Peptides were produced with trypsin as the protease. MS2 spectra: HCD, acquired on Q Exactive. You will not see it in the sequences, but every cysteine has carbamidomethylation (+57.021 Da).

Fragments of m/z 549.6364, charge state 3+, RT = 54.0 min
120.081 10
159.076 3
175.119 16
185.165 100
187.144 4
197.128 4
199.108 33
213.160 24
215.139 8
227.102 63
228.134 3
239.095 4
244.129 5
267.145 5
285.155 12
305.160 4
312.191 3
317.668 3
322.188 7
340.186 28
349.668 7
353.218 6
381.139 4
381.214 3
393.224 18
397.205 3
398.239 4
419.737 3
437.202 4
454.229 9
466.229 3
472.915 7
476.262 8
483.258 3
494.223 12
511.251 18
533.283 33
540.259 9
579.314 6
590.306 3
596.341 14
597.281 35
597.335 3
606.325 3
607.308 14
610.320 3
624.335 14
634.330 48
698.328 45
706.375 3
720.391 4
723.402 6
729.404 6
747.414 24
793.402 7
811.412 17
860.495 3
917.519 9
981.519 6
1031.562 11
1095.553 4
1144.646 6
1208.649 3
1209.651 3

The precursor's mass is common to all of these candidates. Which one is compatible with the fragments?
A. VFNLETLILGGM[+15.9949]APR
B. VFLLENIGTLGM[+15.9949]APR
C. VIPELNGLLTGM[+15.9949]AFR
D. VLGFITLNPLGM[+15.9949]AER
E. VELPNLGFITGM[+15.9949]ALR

(C)

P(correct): 0.99
Peak labels: [(120.08, "F immonium"), (159.08, "TG internal"), (175.12, "y1"), (185.17, "a2"), (187.14, "LT-CO internal"), (197.13, "LT-H2O internal"), (199.11, "PE-CO internal"), (213.16, "b2"), (215.14, "LT internal"), (227.10, "PE internal"), (228.13, "LN internal"), (285.16, "LNG internal"), (305.16, "y2-NH3"), (317.67, "y6-CH4SO²⁺"), (322.19, "y2"), (340.19, "IPE internal"), (349.67, "y6²⁺"), (393.22, "y3"), (397.21, "y7-H2O²⁺"), (398.24, "LNGL internal"), (454.23, "PELN internal"), (476.26, "y4-CH4SO"), (511.25, "PELNG internal"), (533.28, "y5-CH4SO"), (540.26, "y4"), (597.28, "y5"), (624.34, "PELNGL internal"), (634.33, "y6-CH4SO"), (698.33, "y6"), (706.38, "b7-NH3"), (723.40, "b7"), (747.41, "y7-CH4SO"), (793.40, "y7-H2O"), (811.41, "y7"), (860.50, "y8-CH4SO"), (917.52, "y9-CH4SO"), (981.52, "y9"), (1031.56, "y10-CH4SO"), (1095.55, "y10"), (1144.65, "y11-CH4SO"), (1208.65, "y11"), (1209.65, "y11 M+1")]